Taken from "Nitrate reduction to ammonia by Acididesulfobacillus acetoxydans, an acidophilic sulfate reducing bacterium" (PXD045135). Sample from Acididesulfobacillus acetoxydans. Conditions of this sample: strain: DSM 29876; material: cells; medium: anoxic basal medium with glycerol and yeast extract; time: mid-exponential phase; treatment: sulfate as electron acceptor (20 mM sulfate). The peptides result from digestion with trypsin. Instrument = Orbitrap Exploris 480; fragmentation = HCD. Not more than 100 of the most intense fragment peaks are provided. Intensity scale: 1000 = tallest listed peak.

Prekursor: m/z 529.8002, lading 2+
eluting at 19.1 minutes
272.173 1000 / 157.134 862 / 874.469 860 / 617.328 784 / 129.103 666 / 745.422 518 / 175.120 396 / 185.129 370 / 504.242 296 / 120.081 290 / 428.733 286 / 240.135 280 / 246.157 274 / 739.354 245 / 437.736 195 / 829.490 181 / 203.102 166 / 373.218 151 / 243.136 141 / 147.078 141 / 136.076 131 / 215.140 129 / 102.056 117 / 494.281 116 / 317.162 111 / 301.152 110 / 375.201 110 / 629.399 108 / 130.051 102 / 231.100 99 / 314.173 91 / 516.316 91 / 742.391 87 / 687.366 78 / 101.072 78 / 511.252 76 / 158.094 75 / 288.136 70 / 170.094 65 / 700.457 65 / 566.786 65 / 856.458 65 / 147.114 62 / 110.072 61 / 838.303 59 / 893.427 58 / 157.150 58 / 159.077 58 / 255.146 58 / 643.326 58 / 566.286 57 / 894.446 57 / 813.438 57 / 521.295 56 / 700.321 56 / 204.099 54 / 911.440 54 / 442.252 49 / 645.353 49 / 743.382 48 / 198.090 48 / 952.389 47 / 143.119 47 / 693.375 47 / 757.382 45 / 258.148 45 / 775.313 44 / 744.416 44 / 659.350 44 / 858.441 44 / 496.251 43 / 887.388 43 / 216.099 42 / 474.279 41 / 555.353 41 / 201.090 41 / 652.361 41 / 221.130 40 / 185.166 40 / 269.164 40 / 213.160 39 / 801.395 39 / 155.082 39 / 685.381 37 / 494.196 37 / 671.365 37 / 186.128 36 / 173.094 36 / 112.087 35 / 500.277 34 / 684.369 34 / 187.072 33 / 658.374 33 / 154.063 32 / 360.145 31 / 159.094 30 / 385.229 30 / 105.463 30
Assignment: AIEKLEEAR (secure, 99%)
Elemental formula: C45H79N13O16 | Calculated monoisotopic mass: 1057.5768 Da | Backbone bonds with an ion: 8 of 8 | Protein match: 4-hydroxy-3-methylbut-2-enyl diphosphate reductase (ispH, A0A8S0WGN4) | Termini: one end was not made by the enzyme
Marked peaks: 157.13 -> a2, 874.47 -> y7, 617.33 -> y5, 745.42 -> y6, 175.12 -> y1, 185.13 -> b2, 504.24 -> y4, 428.73 -> y7-H2O 2+, 240.14 -> int. EK-H2O, 246.16 -> y2, 437.74 -> y7 2+, 373.22 -> y6 2+, 243.14 -> int. IE, 215.14 -> int. IE-CO, 102.06 -> immonium E, 494.28 -> y8 2+, 375.20 -> y3, 314.17 -> b3, 158.09 -> y1-NH3, 856.46 -> y7-H2O, 813.44 -> b7, 258.15 -> int. EK, 555.35 -> b5, 201.09 -> int. EA, 173.09 -> int. EA-CO, 112.09 -> immonium R-NH3, 500.28 -> int. EKLE